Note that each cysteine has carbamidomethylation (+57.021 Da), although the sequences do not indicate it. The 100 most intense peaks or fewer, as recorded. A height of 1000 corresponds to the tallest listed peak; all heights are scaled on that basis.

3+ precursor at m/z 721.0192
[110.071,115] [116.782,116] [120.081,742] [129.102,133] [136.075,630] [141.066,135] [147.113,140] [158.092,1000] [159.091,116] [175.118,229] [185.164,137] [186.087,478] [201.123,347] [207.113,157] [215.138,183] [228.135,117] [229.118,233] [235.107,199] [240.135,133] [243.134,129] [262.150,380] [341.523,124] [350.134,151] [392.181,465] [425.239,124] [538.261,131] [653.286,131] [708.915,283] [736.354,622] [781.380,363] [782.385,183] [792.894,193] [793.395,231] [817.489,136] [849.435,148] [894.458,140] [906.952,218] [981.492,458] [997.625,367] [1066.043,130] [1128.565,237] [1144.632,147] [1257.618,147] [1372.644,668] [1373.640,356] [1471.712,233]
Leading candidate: NAYDLLVDEFSIKDFESR [99%]
Calculated mass: 2160.0375 Da; Error: -0.8 ppm; Intensity explained: 77%; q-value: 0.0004
Peak identities: 175.118 (y1), 262.150 (y2), 538.261 (y4), 653.286 (y5), 781.380 (y6), 894.458 (y7), 981.492 (y8), 1128.565 (y9), 1257.618 (y10), 1372.644 (y11), 1471.712 (y12), 736.354 (y12++), 792.894 (y13++), 849.435 (y14++), 906.952 (y15++), 186.087 (b2), 158.092 (a2), 201.123 (int(SI)), 207.113 (int(AY-CO)), 229.118 (int(DL)), 235.107 (int(AY)), 350.134 (int(AYD)), 392.181 (int(YDL)), 120.081 (imm(F)), 136.075 (imm(Y)), 782.385 (y6 isotope), 793.395 (y13++ isotope), 1373.640 (y11 isotope)

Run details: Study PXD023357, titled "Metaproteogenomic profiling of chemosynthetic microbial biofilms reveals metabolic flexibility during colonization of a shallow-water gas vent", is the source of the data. The sample: organism: microbial mat metagenome (Epsilon- and Gammaproteobacteria); material: filamentous microbial biofilm; setting: shallow-water marine gas vent, about 3 m depth; extract: total protein, Laemmli buffer and urea, in-gel trypsin digest; method: label-free nanoLC-MS/MS, C18, Q Exactive HF, data-dependent acquisition. The protein sample was treated with trypsin for digestion.